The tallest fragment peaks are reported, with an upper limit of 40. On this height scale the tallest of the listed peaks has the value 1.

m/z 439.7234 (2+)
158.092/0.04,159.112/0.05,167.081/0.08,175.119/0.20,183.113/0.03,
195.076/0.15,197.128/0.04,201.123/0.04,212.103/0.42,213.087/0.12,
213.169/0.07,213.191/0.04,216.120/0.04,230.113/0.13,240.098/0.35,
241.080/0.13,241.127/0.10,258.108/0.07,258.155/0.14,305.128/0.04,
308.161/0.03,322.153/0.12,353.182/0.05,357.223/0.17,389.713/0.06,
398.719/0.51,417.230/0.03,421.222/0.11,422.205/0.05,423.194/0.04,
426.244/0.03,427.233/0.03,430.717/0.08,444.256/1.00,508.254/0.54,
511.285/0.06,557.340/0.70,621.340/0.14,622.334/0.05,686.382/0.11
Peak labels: 175.119 = y(1), 322.153 = y(2), 421.222 = y(3), 508.254 = y(4), 621.340 = y(5), 258.108 = b(2), 158.092 = y(1)-NH3, 258.155 = y(2)-CH4SO, 305.128 = y(2)-NH3, 357.223 = y(3)-CH4SO, 444.256 = y(4)-CH4SO, 557.340 = y(5)-CH4SO, 240.098 = b(2)-H2O, 241.080 = b(2)-NH3, 353.182 = b(3)-H2O, 230.113 = a(2), 430.717 = p-H2O^2
Ranked matches: {"EQLSVM(ox)R": "confident, 99%"}
PTMs: oxidation on M6 | Molecular formula: C35H63N11O13S | Bonds covered: 5 of 6 | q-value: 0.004 | Stretches of unproven order: E1-Q2

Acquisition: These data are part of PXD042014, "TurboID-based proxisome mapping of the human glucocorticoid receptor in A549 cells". The biological source of the sample is Homo sapiens. Experimental condition: strain: A549; material: cells; extract: streptavidin pull-down of biotinylated proteins. The digesting enzyme was trypsin. Note that the data were acquired on Q Exactive HF with HCD fragmentation.